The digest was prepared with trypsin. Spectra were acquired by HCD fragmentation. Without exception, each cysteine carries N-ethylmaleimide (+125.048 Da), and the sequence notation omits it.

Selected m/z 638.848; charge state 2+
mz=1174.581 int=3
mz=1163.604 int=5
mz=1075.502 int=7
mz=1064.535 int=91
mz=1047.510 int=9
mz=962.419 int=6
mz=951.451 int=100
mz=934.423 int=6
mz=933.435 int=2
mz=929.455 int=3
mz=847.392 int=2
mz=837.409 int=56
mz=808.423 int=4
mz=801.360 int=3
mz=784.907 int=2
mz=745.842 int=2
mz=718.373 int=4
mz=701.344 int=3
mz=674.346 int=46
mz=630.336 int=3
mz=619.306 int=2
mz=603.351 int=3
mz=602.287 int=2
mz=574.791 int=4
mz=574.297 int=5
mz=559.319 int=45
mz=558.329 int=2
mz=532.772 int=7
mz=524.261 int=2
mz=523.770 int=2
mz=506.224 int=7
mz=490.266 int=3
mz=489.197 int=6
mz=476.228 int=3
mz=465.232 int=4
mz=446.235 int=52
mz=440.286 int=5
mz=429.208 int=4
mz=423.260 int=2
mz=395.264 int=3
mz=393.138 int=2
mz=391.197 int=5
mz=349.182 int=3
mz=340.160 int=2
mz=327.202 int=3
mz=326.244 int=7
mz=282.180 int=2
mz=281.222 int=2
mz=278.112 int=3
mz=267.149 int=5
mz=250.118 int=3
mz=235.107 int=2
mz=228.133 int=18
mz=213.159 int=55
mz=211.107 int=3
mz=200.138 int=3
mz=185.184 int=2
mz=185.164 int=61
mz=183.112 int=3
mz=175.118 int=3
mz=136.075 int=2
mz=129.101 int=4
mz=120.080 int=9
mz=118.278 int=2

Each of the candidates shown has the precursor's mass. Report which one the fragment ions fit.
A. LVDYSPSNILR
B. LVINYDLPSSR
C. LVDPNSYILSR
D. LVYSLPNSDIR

Select B (LVINYDLPSSR).

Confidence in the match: 99%
Annotated peaks:
y1	175.12
y3	349.18
y4	446.24
y5	559.32
y6	674.35
y7	837.41
y8	951.45
y8^2	476.23
y9	1064.54
y9^2	532.77
y10	1163.60
b2	213.16
b3	326.24
b4	440.29
b5	603.35
b6	718.37
y4-17	429.21
y8-18	933.44
y8-17	934.42
y9-17	1047.51
y9-18^2	523.77
y9-17^2	524.26
b4-17	423.26
b6-17	701.34
a2	185.16
precursor-17^2	630.34
int IN-28	200.14
int IN	228.13
int NY-28	250.12
int NY	278.11
int VIN	327.20
int INY	391.20
int NYD	393.14
int VINY	490.27
int INYD	506.22
Y immonium	136.08